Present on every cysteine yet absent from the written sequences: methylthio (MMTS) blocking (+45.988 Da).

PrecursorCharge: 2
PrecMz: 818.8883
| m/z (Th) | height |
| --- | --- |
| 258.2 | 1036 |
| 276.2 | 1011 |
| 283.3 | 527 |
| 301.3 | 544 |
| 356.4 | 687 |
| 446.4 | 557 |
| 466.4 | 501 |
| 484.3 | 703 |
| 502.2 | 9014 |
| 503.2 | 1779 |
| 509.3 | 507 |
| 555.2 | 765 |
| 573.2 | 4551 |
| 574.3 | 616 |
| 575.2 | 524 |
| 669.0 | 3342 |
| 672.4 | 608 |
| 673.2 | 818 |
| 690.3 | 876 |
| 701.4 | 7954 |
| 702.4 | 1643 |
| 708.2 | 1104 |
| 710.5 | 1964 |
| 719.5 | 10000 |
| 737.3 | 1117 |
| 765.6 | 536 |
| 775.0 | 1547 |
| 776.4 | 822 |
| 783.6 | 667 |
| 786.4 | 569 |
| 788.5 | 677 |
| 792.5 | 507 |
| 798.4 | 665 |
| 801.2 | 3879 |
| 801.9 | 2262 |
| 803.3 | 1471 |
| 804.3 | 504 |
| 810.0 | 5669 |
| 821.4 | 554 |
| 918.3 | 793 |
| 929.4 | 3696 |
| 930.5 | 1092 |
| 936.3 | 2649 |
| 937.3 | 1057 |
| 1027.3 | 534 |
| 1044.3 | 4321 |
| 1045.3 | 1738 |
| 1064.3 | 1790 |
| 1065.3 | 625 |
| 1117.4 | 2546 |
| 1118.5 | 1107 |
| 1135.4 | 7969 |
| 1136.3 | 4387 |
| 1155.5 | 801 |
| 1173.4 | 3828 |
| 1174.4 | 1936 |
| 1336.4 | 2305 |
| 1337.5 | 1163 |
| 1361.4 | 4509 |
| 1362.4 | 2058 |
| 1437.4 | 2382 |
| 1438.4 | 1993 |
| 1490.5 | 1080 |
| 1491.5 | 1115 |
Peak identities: 276.2 (y2), 502.2 (y4), 503.2 (y4+i), 555.2 (y5-H2O), 573.2 (y5), 574.3 (y5+i), 669.0 (y11²⁺), 690.3 (b6-H2O), 701.4 (y6), 702.4 (y6+i), 708.2 (b6), 719.5 (y12²⁺), 798.4 (y7-H2O), 803.3 (b7-H2O), 810.0 (precursor-H2O²⁺), 821.4 (b7), 918.3 (b8-H2O), 929.4 (y8), 930.5 (y8+i), 936.3 (b8), 937.3 (b8+i), 1027.3 (y9-NH3), 1044.3 (y9), 1045.3 (y9+i), 1064.3 (b9), 1065.3 (b9+i), 1117.4 (b10-H2O), 1118.5 (b10-H2O+i), 1135.4 (b10), 1136.3 (b10+i), 1155.5 (y10-H2O), 1173.4 (y10), 1174.4 (y10+i), 1336.4 (y11), 1337.5 (y11+i), 1361.4 (b12), 1362.4 (b12+i), 1437.4 (y12), 1438.4 (y12+i), 1490.5 (b13), 1491.5 (b13+i)
Ranked matches: {"AQTYEDIDKAPEEK": "99%"}
Theoretical neutral mass: 1635.7628 Da
Precursor mass error: -0.5 ppm
Cleavages seen: 11 of 13

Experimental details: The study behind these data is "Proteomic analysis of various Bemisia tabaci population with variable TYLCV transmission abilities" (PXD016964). organism=Bemisia tabaci. Recorded for this sample: material: whole adult insects; medium: cotton seedlings. Enzymatic digestion was performed using trypsin. Spectra from LTQ Orbitrap Velos. The fragment scans are low resolution (about ±0.5 m/z).